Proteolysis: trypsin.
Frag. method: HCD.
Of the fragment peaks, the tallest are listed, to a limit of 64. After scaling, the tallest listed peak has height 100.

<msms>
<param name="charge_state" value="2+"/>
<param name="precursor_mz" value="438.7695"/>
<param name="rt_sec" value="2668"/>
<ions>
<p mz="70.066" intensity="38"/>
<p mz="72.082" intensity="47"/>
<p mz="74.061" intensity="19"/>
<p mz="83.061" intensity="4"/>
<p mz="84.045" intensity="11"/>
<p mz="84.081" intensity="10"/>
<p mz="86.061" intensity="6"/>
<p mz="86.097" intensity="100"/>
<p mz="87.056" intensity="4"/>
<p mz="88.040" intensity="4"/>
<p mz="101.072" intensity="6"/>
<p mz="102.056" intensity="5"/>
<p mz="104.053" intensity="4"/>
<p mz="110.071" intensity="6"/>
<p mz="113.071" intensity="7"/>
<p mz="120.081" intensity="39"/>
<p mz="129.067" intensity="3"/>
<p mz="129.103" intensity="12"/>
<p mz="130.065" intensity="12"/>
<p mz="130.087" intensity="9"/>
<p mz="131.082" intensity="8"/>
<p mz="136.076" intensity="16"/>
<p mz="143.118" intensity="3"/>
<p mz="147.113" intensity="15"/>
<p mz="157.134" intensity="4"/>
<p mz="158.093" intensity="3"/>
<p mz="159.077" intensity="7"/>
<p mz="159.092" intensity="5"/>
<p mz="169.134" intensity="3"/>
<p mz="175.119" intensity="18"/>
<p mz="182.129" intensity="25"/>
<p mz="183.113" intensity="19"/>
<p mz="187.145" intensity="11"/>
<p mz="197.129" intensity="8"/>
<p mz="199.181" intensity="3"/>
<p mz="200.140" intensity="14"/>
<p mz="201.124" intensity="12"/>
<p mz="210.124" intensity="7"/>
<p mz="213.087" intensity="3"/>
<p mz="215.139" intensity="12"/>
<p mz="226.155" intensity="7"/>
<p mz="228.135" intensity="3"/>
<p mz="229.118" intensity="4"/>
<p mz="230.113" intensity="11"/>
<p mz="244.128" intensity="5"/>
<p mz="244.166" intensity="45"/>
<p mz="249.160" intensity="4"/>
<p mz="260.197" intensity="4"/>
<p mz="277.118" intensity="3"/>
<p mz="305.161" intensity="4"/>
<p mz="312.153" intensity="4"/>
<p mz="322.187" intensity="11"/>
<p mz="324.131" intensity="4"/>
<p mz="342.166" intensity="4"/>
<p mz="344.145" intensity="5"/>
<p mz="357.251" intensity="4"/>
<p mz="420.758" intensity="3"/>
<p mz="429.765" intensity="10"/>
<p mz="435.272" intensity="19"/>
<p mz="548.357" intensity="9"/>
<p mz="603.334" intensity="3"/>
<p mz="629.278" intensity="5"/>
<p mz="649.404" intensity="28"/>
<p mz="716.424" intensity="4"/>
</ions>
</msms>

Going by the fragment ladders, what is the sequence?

Precursor: m/z 438.7695; charge: 2+; neutral mass: 875.524 Da.

y-ion series, C-terminus onward, starting at 19.018 (water plus a proton):
y1 175.119: +156.101 = R
y2 322.187: +147.068 = F
y3 435.272: +113.085 = L/I
y4 548.357: +113.085 = L/I
y5 649.404: +101.047 = T
Whole peptide (MH+) minus the last y ion: 227.13 = maybe A + R, or L/I + N, or Q + V; order not shown

From these steps alone: {227.13}TLLFR. Mass does not tell L from I, so L stands for either.

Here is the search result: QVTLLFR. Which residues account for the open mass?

227.13 = QV (calculated 227.127)
Whole peptide: calculated 875.523 Da, measured 875.524.

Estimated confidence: confident
What each peak is: 86.097 Imm-L/I; 72.082 Imm-V; 120.081 Imm-F; 649.404 y5; 435.272 y3; 74.061 Imm-T; 183.113 VT-H2O internal; 175.119 y1; 200.140 a2; 215.139 TL internal; 201.124 VT internal; 84.045 Imm-Q-NH3; 322.187 y2; 187.145 TL-CO internal; 429.765 precursor-H2O++; 548.357 y4; 197.129 TL-H2O internal; 210.124 b2-H2O; 101.072 a1; 305.161 y2-NH3; 312.153 b3-NH3; 228.135 b2; 158.093 y1-NH3